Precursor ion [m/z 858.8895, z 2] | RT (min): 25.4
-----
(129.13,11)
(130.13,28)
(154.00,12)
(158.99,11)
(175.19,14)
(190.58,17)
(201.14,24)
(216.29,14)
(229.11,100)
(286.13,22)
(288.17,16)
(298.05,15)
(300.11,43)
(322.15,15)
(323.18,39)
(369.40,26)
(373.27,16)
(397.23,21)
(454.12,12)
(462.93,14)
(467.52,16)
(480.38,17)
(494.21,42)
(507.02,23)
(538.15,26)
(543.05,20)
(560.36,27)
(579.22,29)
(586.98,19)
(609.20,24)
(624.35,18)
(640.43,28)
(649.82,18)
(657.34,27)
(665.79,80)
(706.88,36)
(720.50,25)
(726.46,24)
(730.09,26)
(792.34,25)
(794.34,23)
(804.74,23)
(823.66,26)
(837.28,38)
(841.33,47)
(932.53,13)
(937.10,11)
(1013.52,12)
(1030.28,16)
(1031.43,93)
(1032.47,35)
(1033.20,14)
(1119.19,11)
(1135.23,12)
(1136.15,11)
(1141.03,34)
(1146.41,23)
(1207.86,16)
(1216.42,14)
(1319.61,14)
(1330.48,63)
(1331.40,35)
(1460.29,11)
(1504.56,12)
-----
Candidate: VEGTPSDPNPNDPYSK (99%)
PTMs: none
Molecular formula: C73H109N19O29
Monoisotopic mass: 1715.7639 Da
Neutral mass: 1715.764 Da
Fragment annotation:
229.11 b2
1031.43 y9
665.79 y12^2+
1330.48 y12
494.21 y4
1032.47 y9 M+1
1331.40 y12 M+1
130.13 y1-NH3
609.20 y5
201.14 a2
1146.41 y10
286.13 b3
397.23 y3
1216.42 y11-NH3
1013.52 y9-H2O
129.13 y1-H2O

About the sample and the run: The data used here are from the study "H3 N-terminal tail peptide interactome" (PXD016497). The specimen is from Xenopus laevis. Sample details: material: egg extract; extract: biotinylated H3.3 N-terminal tail peptide pull-down, streptavidin beads. Proteins were digested with trypsin. How were the spectra acquired? On Orbitrap Fusion, using HCD. Expect fragment mass errors of up to 0.5 m/z.